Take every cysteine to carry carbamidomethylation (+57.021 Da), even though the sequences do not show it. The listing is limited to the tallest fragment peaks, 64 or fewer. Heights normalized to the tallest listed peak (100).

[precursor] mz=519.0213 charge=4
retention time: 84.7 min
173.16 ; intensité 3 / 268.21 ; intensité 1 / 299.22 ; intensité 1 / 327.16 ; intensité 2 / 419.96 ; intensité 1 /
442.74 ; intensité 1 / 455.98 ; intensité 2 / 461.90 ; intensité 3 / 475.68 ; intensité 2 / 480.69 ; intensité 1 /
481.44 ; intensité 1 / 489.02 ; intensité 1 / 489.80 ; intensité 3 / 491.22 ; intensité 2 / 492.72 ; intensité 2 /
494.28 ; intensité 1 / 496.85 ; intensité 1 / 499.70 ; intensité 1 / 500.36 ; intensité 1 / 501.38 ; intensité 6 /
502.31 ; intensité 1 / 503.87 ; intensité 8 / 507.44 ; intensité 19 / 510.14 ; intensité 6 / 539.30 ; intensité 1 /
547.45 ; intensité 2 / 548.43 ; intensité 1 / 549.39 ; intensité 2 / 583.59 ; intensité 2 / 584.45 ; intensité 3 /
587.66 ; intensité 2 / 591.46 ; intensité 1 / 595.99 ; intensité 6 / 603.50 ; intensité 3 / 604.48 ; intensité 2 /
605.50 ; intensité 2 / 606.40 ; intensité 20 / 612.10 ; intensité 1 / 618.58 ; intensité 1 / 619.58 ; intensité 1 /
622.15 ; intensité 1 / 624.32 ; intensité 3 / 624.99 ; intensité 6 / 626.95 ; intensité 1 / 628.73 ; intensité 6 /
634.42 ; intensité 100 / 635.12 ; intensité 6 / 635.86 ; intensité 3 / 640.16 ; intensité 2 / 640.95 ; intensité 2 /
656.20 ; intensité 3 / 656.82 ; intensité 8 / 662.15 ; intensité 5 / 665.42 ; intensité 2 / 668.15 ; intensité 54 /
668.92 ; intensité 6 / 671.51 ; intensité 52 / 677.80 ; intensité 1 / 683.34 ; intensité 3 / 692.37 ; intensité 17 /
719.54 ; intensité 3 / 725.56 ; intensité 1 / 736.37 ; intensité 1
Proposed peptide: ATDNSIK(+8.01)EIDQMIADK(+8.01)EK(+8.01)
Confidence in the match: very strong, 99%
Mods: a heavy SILAC label on K7, a heavy SILAC label on K16 and a heavy SILAC label on K18
Calculated mass: 2072.0522 Da
Precursor mass error: +1.9 ppm
Explained intensity: 44%
Backbone bonds with an ion: 3 of 17
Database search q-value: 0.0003
Protein match: Ribosome-recycling factor (frr, A6QGF9)
Measured neutral mass: 2072.056 Da
Stretches of unproven order: A1-T2, D3-M12, A14-K18
Assignments: y16 3+ = 634.42, y17 3+ or y11 2+ = 668.15, y5 = 606.40, y6 = 719.54, b2 = 173.16

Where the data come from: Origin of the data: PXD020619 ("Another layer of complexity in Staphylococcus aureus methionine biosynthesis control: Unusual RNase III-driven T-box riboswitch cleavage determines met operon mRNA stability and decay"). Sample source (organism): Staphylococcus aureus subsp. aureus str. Newman. The digestion used trypsin. Ions fragmented via CID. Fragment masses are of low resolution, good to about 0.5 m/z.